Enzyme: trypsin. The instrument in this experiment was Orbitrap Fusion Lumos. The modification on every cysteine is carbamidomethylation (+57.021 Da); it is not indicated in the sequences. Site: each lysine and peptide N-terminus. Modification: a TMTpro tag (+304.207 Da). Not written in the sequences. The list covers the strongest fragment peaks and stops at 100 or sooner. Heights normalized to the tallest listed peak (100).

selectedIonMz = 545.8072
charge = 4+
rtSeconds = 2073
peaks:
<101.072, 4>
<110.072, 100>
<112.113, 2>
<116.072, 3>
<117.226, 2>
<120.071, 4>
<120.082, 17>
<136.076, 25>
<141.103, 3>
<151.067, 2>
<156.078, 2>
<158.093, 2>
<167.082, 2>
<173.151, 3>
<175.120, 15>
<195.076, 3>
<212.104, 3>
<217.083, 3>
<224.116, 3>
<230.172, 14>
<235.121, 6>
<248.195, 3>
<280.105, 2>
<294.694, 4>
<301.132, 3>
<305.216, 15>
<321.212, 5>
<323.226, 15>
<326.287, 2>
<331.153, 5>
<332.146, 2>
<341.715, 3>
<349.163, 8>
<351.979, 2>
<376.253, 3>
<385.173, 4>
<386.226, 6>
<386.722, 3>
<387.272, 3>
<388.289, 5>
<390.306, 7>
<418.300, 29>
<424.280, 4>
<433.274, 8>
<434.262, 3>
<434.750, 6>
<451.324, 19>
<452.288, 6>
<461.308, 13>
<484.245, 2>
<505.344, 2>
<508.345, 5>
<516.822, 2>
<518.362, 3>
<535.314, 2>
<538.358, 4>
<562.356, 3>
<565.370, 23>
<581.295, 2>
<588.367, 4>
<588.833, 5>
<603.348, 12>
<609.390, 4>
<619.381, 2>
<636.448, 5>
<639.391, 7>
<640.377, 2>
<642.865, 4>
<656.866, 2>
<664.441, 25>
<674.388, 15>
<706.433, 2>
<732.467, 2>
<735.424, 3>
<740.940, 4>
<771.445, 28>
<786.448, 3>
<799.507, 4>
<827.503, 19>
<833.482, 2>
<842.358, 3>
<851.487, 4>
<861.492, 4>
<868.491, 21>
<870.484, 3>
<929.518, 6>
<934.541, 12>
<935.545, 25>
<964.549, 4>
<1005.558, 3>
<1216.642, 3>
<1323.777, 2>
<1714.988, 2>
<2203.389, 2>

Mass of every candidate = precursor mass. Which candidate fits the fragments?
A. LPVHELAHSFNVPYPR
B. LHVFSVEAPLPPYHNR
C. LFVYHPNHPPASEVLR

LFVYHPNHPPASEVLR, option C.

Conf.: firm, 99%
Fragment annotation: 175.12 -> y(1) +R | 387.27 -> y(3) +VL | 603.35 -> y(5) +SE | 674.39 -> y(6) +A | 771.45 -> y(7) +P | 386.23 -> y(7)^2+ | 868.49 -> y(8) +P | 434.75 -> y(8)^2+ | 1005.56 -> y(9) +H | 1216.64 -> y(11) +PN | 418.30 -> b(1) +L | 565.37 -> b(2) +F | 664.44 -> b(3) +V | 827.50 -> b(4) +Y | 964.55 -> b(5) +H | 656.87 -> b(8)^2+ +PNH | 158.09 -> y(1)-17 | 390.31 -> a(1) | 636.45 -> a(3) | 799.51 -> a(4) | 212.10 -> int. PN | 217.08 -> int. SE | 235.12 -> int. HP | 301.13 -> int. YH | 349.16 -> int. HPN | 385.17 -> int. PASE | 484.25 -> int. PASEV | 581.30 -> int. PPASEV | 110.07 -> imm(H) | 120.08 -> imm(F) | 136.08 -> imm(Y) | 305.22 -> cleaved tag